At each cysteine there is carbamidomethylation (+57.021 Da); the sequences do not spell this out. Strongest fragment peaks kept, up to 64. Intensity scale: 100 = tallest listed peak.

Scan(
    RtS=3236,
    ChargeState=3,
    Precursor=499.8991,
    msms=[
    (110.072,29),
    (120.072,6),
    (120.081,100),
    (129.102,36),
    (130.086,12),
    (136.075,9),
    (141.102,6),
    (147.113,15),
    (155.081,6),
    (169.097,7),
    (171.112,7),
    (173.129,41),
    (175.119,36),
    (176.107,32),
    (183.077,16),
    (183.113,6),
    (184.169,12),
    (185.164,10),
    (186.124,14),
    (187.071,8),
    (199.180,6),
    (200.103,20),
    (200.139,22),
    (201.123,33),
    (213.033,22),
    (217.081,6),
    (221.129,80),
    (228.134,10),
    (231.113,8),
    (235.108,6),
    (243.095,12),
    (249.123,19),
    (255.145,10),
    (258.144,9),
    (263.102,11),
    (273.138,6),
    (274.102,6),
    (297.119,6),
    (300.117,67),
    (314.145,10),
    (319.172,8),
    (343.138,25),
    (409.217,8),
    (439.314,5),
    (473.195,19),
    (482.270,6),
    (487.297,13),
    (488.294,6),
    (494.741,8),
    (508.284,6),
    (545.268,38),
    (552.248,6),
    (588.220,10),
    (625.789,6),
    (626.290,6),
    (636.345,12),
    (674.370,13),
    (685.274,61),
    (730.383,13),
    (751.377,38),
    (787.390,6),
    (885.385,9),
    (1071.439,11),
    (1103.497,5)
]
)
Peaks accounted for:
- y3 +CHR[+0.9840], 473.195
- y4 +D, 588.220
- y5 +P, 685.274
- y5^2, 343.138
- y7 +SL, 885.385
- y9 +GE, 1071.439
- b2 +AQ, 200.103
- b3 +N, 314.145
- b2-NH3, 183.077
- b3-NH3, 297.119
- b4-H2O, 409.217
- internal GES, 274.102
- immonium H, 110.072
Peptide: AQNLGESLPDCHR[+0.9840], probability 65%; else another sequence or form, probability 35%

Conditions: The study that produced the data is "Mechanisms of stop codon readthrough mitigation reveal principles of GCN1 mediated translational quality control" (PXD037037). Organisms in this study: Caenorhabditis elegans and Homo sapiens. Enzymatic digestion was performed using trypsin. Acquired on Q Exactive HF with HCD.